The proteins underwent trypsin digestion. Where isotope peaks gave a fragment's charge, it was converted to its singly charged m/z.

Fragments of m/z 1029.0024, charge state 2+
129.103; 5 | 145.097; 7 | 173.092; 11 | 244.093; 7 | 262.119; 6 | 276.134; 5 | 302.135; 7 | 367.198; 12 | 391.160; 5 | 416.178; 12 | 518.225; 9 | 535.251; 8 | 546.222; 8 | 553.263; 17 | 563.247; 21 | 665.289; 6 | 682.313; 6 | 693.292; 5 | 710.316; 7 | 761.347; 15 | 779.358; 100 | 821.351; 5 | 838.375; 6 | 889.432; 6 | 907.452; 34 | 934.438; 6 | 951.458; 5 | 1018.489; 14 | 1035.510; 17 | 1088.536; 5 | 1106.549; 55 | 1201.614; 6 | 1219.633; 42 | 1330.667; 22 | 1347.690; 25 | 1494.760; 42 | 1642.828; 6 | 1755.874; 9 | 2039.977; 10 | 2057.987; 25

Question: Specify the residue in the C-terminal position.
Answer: Lysine, K.

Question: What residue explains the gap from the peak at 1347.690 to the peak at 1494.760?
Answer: The gap is 147.070, which matches phenylalanine (F), residue mass 147.068.

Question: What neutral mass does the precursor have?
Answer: Taking the proton mass 1.00728 off the m/z and then multiplying by 2 gives 2055.990 Da.

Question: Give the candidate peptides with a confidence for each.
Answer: TAENFFQLAQKPEGEGYK
Confidence: high

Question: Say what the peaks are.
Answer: 367.198 -> y3+ +GYK; 553.263 -> y5+ +GE; 779.358 -> y7+ +PE; 907.452 -> y8+ +K; 1035.510 -> y9+ +Q; 1106.549 -> y10+ +A; 1219.633 -> y11+ +L; 1347.690 -> y12+ +Q; 1494.760 -> y13+ +F; 1755.874 -> y15+ +NF; 173.092 -> b2+ +TA; 302.135 -> b3+ +E; 416.178 -> b4+ +N; 563.247 -> b5+ +F; 710.316 -> b6+ +F; 838.375 -> b7+ +Q; 951.458 -> b8+ +L; 129.103 -> y1-H2O+; 535.251 -> y5-H2O+; 761.347 -> y7-H2O+; 1018.489 -> y9-NH3+; 1088.536 -> y10-H2O+; 1201.614 -> y11-H2O+; 1330.667 -> y12-NH3+; 546.222 -> b5-NH3+; 693.292 -> b6-NH3+; 821.351 -> b7-NH3+; 934.438 -> b8-NH3+; 145.097 -> a2+; 244.093 -> int(EN); 262.119 -> int(NF); 276.134 -> int(FQ); 391.160 -> int(ENF)

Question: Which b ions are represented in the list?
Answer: b2, b3, b4, b5, b6, b7 and b8.

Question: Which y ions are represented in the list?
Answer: y3, y5, y7, y8, y9, y10, y11, y12, y13 and y15.

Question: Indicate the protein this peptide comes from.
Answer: Peptidyl-prolyl cis-trans isomerase (LOC113507560, A0A7E5X1C1, Trichoplusia ni), residues 58 to 75.